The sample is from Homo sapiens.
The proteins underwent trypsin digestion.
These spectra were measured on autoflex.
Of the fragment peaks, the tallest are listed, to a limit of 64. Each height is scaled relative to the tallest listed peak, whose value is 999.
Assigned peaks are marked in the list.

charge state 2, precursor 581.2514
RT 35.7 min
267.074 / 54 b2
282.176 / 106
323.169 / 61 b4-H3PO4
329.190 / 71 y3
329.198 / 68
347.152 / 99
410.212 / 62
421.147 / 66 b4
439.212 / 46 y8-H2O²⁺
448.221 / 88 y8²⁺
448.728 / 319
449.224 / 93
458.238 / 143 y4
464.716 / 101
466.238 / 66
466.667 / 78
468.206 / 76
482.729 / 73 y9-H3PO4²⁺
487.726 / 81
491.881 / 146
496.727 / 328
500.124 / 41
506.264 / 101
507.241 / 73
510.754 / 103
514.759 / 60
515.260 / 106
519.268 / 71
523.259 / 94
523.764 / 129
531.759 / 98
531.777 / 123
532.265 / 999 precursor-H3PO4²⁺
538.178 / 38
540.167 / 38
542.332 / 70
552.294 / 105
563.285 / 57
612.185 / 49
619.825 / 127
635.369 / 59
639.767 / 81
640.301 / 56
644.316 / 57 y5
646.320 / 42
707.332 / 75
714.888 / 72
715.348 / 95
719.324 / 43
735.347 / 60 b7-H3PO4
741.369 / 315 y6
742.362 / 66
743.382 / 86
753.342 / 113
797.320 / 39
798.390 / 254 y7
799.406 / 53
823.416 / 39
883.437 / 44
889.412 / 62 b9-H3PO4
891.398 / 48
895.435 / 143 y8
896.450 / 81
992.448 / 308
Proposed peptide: VS[+79.9663]PGPWEPGR
ID confidence: 0.99
Modified residues: phosphorylation on S2
Formula: C49H73N14O17P
Mass error: -11.5 ppm
Cleavages seen: 6 of 9
Source protein: Isoform 2 of Synaptopodin (SYNPO, Q8N3V7-2)
Location: 703-712
Species: Homo sapiens
Termini: one end was not made by the enzyme
Stretches of unproven order: V1-S2, P8-R10